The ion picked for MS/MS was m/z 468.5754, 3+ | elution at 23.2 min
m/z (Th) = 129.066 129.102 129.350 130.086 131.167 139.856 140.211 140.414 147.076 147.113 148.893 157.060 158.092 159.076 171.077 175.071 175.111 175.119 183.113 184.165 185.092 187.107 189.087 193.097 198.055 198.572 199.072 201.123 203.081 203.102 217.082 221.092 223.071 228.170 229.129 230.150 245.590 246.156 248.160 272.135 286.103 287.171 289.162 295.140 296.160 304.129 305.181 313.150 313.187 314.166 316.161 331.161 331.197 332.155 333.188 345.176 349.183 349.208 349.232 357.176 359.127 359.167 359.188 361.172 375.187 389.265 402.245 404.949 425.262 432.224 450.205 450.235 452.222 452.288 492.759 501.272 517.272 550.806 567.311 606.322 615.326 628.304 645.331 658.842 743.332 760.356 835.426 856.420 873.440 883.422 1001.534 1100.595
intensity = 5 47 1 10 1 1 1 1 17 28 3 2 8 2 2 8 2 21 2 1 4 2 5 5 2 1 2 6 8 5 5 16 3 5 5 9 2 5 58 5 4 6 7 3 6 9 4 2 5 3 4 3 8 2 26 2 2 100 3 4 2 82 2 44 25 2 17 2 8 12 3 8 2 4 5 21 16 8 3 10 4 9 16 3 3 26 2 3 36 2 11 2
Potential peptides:
#1 SSEVKLDQDLNR | almost certain
Molecular formula: C57H98N18O23; Calculated monoisotopic mass: 1402.7052 Da; Intensity explained: 29%; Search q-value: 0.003; Neutral mass: 1402.704 Da; Residues the ladder does not order: none
Labelled peaks: 147.076 (a2), 157.060 (b2-H2O), 158.092 (y1-NH3), 175.071 (b2), 175.119 (y1), 272.135 (y2-NH3), 286.103 (b3-H2O), 289.162 (y2), 357.176 (internal LDQ), 402.245 (y3), 492.759 (y8-NH3^2), 501.272 (y8^2), 517.272 (y4), 550.806 (y9^2), 606.322 (y10-H2O^2), 615.326 (y10^2), 628.304 (y5-NH3), 645.331 (y5), 658.842 (y11^2), 743.332 (y6-NH3), 760.356 (y6), 856.420 (y7-NH3), 873.440 (y7), 1001.534 (y8), 1100.595 (y9)

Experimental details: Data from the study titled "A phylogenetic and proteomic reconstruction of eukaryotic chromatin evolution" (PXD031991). Sample details: organism: Acanthamoeba castellanii; extract: acid-extracted histones. The peptides come from proteins digested with trypsin. Fragmentation by HCD; spectra measured on Orbitrap Fusion Lumos.